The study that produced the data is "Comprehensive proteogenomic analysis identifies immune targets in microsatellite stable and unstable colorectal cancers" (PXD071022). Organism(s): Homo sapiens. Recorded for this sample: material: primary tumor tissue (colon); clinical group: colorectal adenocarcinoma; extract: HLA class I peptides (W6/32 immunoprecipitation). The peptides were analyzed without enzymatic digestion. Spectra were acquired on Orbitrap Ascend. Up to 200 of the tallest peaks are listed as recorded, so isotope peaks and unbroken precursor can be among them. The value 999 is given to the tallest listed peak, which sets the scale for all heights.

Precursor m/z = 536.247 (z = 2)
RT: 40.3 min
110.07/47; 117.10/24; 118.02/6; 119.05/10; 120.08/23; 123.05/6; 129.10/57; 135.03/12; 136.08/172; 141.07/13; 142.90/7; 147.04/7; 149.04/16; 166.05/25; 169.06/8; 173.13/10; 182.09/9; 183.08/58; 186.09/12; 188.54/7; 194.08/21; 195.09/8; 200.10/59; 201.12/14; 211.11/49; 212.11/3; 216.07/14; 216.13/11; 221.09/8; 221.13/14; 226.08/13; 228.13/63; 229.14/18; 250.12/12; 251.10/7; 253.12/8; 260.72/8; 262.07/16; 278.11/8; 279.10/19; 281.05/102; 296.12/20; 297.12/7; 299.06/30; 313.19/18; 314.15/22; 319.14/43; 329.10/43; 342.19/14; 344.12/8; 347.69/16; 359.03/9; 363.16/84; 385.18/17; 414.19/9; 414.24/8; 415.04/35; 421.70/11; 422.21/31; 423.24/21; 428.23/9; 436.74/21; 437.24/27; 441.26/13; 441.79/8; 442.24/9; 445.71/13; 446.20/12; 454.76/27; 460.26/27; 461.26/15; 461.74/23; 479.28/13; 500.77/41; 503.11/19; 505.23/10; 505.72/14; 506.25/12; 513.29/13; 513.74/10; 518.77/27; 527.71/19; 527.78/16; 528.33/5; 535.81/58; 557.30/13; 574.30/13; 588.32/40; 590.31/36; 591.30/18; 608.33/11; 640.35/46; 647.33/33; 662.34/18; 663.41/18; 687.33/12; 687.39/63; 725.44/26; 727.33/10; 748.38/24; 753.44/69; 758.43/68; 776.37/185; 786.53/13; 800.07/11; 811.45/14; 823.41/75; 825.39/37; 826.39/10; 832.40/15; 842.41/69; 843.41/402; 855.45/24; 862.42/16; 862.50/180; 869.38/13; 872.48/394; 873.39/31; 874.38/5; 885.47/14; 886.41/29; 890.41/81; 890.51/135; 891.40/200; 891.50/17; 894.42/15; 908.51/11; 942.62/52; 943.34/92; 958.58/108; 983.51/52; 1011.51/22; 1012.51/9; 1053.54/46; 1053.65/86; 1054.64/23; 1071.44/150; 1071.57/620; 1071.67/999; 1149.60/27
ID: GQRTFGENY
Confidence: fairly high, 90%
Elemental formula: C46H66N14O16; Matched intensity: 11%; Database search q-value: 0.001; Protein match: Pyridoxal phosphate homeostasis protein (PLPBP, O94903); Protein's organism: Homo sapiens; Measured neutral mass: 1070.479 Da
Fragment matches:
120.08,imm(F)
136.08,imm(Y)
169.06,b2-17
186.09,b2
278.11,y2-18
279.10,y2-17
296.12,y2
342.19,b3
445.71,b8(2+)
590.31,b5
647.33,b6
748.38,a7
776.37,b7
862.42,a8
869.38,y7-17
873.39,b8-17
874.38,b8-17+i
886.41,y7
890.41,b8
Apparently also in the isolation window: AQNAVRLHY (2+), giving b2 200.10, b3 314.15, y2 319.14, b4 385.18, y4 588.32, b6 640.35, y5 687.39, b7 753.44, y6 758.43, y7 872.48